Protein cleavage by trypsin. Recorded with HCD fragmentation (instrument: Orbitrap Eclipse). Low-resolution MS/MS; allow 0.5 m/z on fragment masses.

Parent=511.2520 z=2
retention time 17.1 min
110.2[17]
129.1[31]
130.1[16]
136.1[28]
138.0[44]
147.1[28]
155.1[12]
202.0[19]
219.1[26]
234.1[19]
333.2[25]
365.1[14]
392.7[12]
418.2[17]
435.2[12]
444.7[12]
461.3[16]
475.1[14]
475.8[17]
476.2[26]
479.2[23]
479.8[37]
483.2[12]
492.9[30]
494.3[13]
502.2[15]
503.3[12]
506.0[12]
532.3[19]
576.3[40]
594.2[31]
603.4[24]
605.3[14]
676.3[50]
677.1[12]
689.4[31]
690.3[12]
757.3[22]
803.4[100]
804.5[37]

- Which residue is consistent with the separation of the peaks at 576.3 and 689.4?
  Subtraction gives 113.1, which matches the residue mass of leucine or isoleucine (L/I) (113.1).

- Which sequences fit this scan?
  #1 AM(ox)NLDQVSK	0.99

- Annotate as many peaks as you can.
  147.1	y1
234.1	y2
461.3	y4
576.3	y5
689.4	y6
803.4	y7
475.8	y8(2+)
219.1	b2
129.1	y1-H2O
418.2	a4
333.2	y3 or b3
502.2	precursor-H2O(2+)
690.3	y6 M+1
804.5	y7 M+1

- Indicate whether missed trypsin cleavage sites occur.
  The peptide contains none.

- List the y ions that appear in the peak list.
  y1, y2, y4, y5, y6, y7 and y8.

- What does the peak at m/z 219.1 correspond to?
  What appears at m/z 219.1 is b2, namely the first 2 residues (AM), charge 1+.

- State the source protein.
  Transcriptional enhancer factor TEF-5 (TEAD3, Q99594), residues 111 to 119.